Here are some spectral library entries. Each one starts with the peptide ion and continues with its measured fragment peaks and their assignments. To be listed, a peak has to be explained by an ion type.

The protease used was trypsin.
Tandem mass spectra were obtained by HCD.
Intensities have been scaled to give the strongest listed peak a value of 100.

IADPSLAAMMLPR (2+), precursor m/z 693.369
112.087 2 imm. R-NH3
157.097 8 int(PS-CO)
157.134 24 a2
167.082 10 int(PS-H2O)
173.128 4 int(SL-CO)
175.119 4 y1
185.092 23 int(PS)
185.129 21 b2
201.123 3 int(SL)
213.087 4 int(DP)
255.145 9 y2-NH3
272.172 19 y2
274.122 2 int(AAM)
280.166 14 int(PSL-H2O)
282.108 15 int(DPS-H2O)
298.176 13 int(PSL)
300.120 10 int(DPS)
300.155 18 b3
369.213 10 int(PSLA)
385.256 9 y3
387.206 1 int(LAAM)
405.163 2 int(AAMM)
413.203 2 int(DPSL)
440.251 4 int(PSLAA)
466.230 5 b5-H2O
484.240 8 b5
516.296 17 y4
543.793 12 y10++
571.290 3 int(PSLAAM)
579.313 2 b6-H2O
597.324 2 b6
647.336 31 y5
718.374 63 y6
789.411 100 y7
902.494 38 y8
971.515 3 y9-H2O
989.527 49 y9
1068.573 3 y10-H2O
1086.579 99 y10
1201.606 24 y11
1272.643 15 y12
Assignment confidence: 99%

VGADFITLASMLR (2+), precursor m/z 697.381
120.081 19 imm. F
129.102 6 a2
157.097 22 b2
175.119 12 y1
215.139 4 int(IT)
228.134 5 b3
233.165 4 int(FI-CO)
235.108 4 int(DF-CO)
244.093 12 int(GAD)
261.160 5 int(FI)
263.102 5 int(DF)
271.177 4 y2-NH3
343.162 12 b4
391.161 8 int(GADF)
462.235 9 a5
472.217 5 b5-H2O
490.230 9 b5
506.276 10 y4
577.312 29 y5
690.395 21 y6
791.445 100 y7
904.527 51 y8
1051.597 27 y9
1166.622 16 y10
1237.650 7 y11
1294.676 17 y12
Assignment confidence: 99%

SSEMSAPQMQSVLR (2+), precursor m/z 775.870
102.055 7 imm. E
104.053 3 imm. M
147.076 2 a2
157.061 6 b2-H2O
175.071 3 b2
175.119 6 y1
199.072 3 int(SE-H2O)
201.069 1 int(MS-H2O)
217.082 2 int(SE)
219.080 2 int(MS)
226.119 4 int(PQ)
233.095 1 int(EM-CO)
243.079 1 int(EM-H2O)
261.090 2 int(EM)
286.104 18 b3-H2O
288.204 2 y2
290.118 1 int(MSA)
304.114 11 b3
330.111 3 int(SEM-H2O)
348.122 2 int(SEM)
417.144 2 b4-H2O
435.157 1 b4
471.248 1 y8-NH3++
474.303 5 y4
479.761 10 y8++
485.218 2 int(PQMQ)
504.176 1 b5-H2O
515.279 2 y9++
575.212 2 b6-H2O
602.363 5 y5
733.402 7 y6
861.463 5 y7
940.497 1 y8-H2O
941.488 3 y8-NH3
958.515 100 y8
1029.552 21 y9
1098.574 1 y10-H2O
1116.583 31 y10
1229.616 1 y11-H2O
1247.624 9 y11
1376.656 2 y12
Assignment confidence: 99%